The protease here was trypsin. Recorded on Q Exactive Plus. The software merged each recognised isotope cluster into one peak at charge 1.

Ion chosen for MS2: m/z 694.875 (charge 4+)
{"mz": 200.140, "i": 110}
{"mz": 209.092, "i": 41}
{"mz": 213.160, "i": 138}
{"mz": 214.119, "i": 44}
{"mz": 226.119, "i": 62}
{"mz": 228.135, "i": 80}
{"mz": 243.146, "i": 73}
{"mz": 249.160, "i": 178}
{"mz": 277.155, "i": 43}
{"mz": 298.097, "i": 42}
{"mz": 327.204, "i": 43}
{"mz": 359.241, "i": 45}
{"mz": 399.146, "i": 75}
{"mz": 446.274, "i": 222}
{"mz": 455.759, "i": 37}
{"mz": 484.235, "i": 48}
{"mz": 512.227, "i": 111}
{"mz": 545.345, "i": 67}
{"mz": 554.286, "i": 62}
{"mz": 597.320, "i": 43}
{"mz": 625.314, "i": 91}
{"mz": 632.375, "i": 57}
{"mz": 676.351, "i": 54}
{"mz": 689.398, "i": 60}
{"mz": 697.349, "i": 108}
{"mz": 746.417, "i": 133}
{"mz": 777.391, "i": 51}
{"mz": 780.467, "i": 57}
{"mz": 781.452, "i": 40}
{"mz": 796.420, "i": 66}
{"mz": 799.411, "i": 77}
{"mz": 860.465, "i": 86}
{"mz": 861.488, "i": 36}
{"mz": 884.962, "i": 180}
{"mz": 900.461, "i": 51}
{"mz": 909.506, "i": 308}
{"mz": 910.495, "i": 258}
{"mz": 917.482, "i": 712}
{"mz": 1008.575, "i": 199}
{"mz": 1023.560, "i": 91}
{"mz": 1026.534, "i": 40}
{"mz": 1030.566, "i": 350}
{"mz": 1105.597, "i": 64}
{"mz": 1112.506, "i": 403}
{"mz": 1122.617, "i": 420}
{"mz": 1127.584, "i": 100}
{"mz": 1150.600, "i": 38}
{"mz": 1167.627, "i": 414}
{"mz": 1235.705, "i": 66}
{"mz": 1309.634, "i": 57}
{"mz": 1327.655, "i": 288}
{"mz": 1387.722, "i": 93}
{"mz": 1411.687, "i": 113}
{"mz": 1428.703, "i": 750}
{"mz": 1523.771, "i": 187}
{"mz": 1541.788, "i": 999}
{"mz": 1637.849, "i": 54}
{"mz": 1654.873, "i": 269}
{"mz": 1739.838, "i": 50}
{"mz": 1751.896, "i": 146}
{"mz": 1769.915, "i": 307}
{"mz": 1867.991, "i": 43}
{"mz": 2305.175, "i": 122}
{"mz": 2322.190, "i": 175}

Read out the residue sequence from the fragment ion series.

Precursor at m/z 694.875 and 4+, hence neutral mass 2775.471 Da.

y series from the C-terminal end, starting value H2O + H+ (19.018):
y(n) 359.241: +340.223 = an unresolved gap
y(n) 446.274: +87.033 = S
y(n) 545.345: +99.071 = V
y(n) 632.375: +87.030 = S
y(n) 689.398: +57.023 = G
y(n) 746.417: +57.019 = G
y(n) 860.465: +114.048 = N
y(n) 917.482: +57.017 = G
y(n) 1030.566: +113.084 = L/I
y(n) 1167.627: +137.061 = H
y(n) 1327.655: +160.028 = C(+57.02)
y(n) 1428.703: +101.048 = T
y(n) 1541.788: +113.085 = L/I
y(n) 1654.873: +113.085 = L/I
y(n) 1867.991: +213.118 = a gap (could be G + R, or N + V, in either order)
y(n) 2322.190: +454.199 = an unresolved gap
MH+ exceeds the last y ion by 454.29, corresponding to an unresolved gap

b ions in order from the N-terminus, measured from a proton (1.007):
b2 213.160: +212.153 = a gap (could be L/I + V, in either order)
b3 327.204: +114.044 = N
b(n) 780.467: +453.263 = an unresolved gap
b(n) 909.506: +129.039 = E
b(n) 1008.575: +99.069 = V
b(n) 1122.617: +114.042 = N
b(n) 1235.705: +113.088 = L/I

b 327.204 plus y 2322.190 differs from the neutral mass plus two protons by 128.09 = K
b 780.467 plus y 2322.190 differs from the neutral mass plus two protons by 325.17 = an unresolved gap

The steps fix (212.153 Da)NK(325.17 Da)EVNLLTC[+57.0215]HLGNGGSVS(340.223 Da), where a mass stands for residues that they leave open. Any L could be I.

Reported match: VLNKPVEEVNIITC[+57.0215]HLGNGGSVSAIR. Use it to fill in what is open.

212.153: VL, 212.152 by calculation
325.17: PVE, 325.164 by calculation
340.223: AIR, 340.222 by calculation
Whole peptide: calculated 2775.470 Da, measured 2775.471.

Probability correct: 0.99
Identified fragments:
359.241,y(3) +AIR
446.274,y(4) +S
545.345,y(5) +V
632.375,y(6) +S
689.398,y(7) +G
746.417,y(8) +G
860.465,y(9) +N
917.482,y(10) +G
1030.566,y(11) +L
1167.627,y(12) +H
1327.655,y(13) +C[+57.0215]
1428.703,y(14) +T
1541.788,y(15) +I
1654.873,y(16) +I
884.962,y(17)^2 +N
1867.991,y(18) +V
2322.190,y(22)
213.160,b(2) +VL
327.204,b(3) +N
780.467,b(7)
909.506,b(8) +E
1008.575,b(9) +V
1122.617,b(10) +N
1235.705,b(11) +I
900.461,y(10)-17
1150.600,y(12)-17
1411.687,y(14)-17
1523.771,y(15)-18
1637.849,y(16)-17
1751.896,y(17)-17
2305.175,y(22)-17
1105.597,b(10)-17
200.140,LN-28 internal
214.119,VN internal
228.135,LN internal
243.146,NK internal
298.097,C[+57.0215]H internal
399.146,TC[+57.0215]H internal
512.227,ITC[+57.0215]H internal
554.286,PVEEV internal